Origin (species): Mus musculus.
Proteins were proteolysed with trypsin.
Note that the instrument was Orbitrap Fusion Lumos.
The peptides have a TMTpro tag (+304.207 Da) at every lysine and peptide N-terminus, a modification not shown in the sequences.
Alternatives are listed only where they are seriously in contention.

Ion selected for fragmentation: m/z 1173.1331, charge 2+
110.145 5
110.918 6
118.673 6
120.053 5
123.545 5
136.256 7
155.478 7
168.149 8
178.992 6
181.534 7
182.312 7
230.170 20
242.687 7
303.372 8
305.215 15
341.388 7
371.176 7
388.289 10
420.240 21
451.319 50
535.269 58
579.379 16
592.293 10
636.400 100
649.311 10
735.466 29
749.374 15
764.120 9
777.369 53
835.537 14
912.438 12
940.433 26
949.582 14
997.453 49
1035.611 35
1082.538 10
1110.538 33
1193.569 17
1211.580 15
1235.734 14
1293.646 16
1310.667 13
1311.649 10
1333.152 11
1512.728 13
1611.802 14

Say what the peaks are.
451.319: y1 +K | 579.379: y2 +Q | 636.400: y3 +G | 735.466: y4 +V | 1035.611: y7 +SNV | 1235.734: y9 +TV | 420.240: b1 +D | 535.269: b2 +D | 592.293: b3 +G | 649.311: b4 +G | 777.369: b5 +Q | 940.433: b6 +Y | 997.453: b7 +G | 1110.538: b8 +I | 1211.580: b9 +T | 1193.569: b9-H2O | 749.374: a5 | 912.438: a6 | 1082.538: a8 | 305.215: whole tag

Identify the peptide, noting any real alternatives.
DDGGQYGITVSNVVGQK (0.99)

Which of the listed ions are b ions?
b1, b2, b3, b4, b5, b6, b7, b8 and b9.

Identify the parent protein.
Titin (Ttn, A2ASS6), residues 25084 to 25100 (shared; other genes: 1).

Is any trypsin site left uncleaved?
No, none.

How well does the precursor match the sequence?
We calculate m/z 1173.1333, so the error is -0.1 ppm.